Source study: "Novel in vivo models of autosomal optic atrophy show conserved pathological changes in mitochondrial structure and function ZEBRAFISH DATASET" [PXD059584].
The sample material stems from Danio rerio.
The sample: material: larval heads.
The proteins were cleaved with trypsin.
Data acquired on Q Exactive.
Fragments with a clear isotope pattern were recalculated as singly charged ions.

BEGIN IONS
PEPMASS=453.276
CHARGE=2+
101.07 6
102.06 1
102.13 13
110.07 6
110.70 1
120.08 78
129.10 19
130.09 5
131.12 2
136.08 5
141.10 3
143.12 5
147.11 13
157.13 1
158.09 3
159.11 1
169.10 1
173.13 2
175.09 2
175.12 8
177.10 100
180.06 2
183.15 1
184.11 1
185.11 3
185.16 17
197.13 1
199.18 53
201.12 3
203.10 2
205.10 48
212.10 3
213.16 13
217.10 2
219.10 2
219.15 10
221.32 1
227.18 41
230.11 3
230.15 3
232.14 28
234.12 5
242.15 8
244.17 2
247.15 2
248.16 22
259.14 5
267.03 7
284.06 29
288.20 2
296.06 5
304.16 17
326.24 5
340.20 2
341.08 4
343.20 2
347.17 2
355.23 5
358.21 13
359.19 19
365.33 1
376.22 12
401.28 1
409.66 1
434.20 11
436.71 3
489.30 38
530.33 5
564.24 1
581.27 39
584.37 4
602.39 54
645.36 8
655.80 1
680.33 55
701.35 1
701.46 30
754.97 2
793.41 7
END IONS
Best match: GFVLIQTK
Chance of being right: 0.99
Other contenders: n/a
Modifications: none
Formula: C43H72N10O11
Calculated mass: 904.5382 Da
Bonds covered: 6 of 7
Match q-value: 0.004
Neutral mass: 904.537 Da
Order not fixed by the main ion series: G1-F2
Peak annotations: 147.11 -> y1; 248.16 -> y2; 376.22 -> y3; 489.30 -> y4; 602.39 -> y5; 701.46 -> y6; 205.10 -> b2; 304.16 -> b3; 530.33 -> b5; 129.10 -> y1-H2O; 130.09 -> y1-NH3; 230.15 -> y2-H2O; 358.21 -> y3-H2O; 359.19 -> y3-NH3; 177.10 -> a2; 185.16 -> internal-VL-CO; 199.18 -> internal-LI-CO; 212.10 -> internal-QT-H2O; 213.16 -> internal-VL; 219.15 -> internal-FV-CO; 227.18 -> internal-LI; 230.11 -> internal-QT; 242.15 -> internal-IQ; 247.15 -> internal-FV; 326.24 -> internal-VLI; 343.20 -> internal-IQT; 355.23 -> internal-LIQ; 101.07 -> Imm-Q; 120.08 -> Imm-F